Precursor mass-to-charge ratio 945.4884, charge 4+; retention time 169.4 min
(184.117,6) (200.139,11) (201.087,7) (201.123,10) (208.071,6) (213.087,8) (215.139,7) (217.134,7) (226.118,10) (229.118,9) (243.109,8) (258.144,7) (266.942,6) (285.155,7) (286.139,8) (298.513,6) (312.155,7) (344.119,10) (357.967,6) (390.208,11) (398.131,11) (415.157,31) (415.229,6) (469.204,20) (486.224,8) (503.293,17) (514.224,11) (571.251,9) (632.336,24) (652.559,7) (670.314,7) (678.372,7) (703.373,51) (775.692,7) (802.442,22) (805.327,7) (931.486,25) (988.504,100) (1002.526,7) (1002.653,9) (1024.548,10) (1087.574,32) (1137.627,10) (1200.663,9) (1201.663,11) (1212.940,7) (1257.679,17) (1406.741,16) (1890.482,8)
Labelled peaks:
* 390.208 = y3 +NTR
* 503.293 = y4 +I
* 632.336 = y5 +E
* 703.373 = y6 +A
* 802.442 = y7 +V
* 931.486 = y8 +E
* 988.504 = y9 +G
* 1087.574 = y10 +V
* 1200.663 = y11 +L
* 1257.679 = y12 +G
* 344.119 = b4
* 415.157 = b5 +A
* 514.224 = b6 +V
* 571.251 = b7 +G
* 670.314 = b8 +V
* 398.131 = b5-NH3
* 200.139 = AK internal
* 201.087 = AE internal
* 201.123 = LD-CO internal
* 215.139 = TI internal
* 229.118 = LD internal
* 243.109 = GNA internal
* 258.144 = SGL internal
* 285.155 = NAV internal
* 286.139 = GLD internal
* 1201.663 = y11 isotope
Sequence: DGGNAVGVSGLDADTILAKPSPNASTLGLVGEVAEINTR
P(correct): 0.90
Mods: none | Elemental formula: C160H268N46O59 | Explained intensity: 71% | Backbone bonds with an ion: 15 of 38 | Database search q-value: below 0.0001 | Source protein: Acetylglutamate kinase (argB, P59297) | Taxon: Chlorobaculum tepidum

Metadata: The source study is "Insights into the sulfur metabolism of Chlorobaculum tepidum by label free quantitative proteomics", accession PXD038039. The specimen is from Chlorobaculum tepidum TLS. Experimental condition: material: whole cell lysate; time: 20 hours post incubation. Enzyme: trypsin. The data were collected using HCD fragmentation.